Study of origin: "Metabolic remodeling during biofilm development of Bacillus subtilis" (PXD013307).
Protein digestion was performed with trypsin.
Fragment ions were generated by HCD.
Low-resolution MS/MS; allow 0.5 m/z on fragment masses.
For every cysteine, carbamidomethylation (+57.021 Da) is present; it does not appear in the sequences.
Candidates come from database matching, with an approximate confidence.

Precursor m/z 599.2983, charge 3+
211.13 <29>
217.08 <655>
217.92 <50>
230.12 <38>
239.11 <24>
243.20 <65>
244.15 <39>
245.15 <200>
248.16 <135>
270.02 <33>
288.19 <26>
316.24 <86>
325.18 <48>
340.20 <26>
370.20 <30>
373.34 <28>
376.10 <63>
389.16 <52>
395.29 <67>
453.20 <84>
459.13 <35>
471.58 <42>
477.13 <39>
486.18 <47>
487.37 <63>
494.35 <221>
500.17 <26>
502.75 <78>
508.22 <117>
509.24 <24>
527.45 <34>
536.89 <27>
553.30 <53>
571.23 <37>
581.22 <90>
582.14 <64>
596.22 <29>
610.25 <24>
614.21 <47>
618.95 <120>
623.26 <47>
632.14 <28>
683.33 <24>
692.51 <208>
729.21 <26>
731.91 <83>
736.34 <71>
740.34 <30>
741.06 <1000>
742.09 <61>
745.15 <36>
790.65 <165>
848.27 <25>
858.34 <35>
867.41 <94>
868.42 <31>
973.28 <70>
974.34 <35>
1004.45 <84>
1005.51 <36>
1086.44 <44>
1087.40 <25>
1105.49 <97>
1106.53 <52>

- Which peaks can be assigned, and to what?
  248.16 y2 +TK | 508.22 y4 +LF | 623.26 y5 +D | 736.34 y6 +L | 867.41 y7 +M | 1004.45 y8 +H | 502.75 y8(2+) | 1105.49 y9 +T | 553.30 y9(2+) | 618.95 y10(2+) +M | 741.06 y12(2+) +PF | 790.65 y13(2+) +V | 217.08 b2 +TD | 316.24 b3 +V | 230.12 y2-18 | 731.91 y12-18(2+) | 288.19 a3 | 494.35 y12(3+) or y8-17(2+) | 692.51 y11(2+) or b12-18(2+) | 509.24 y4 iso1 | 868.42 y7 iso1 | 1005.51 y8 iso1 | 1106.53 y9 iso1

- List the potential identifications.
  TDVPFMTHMLDLFTK
Estimated confidence: very strong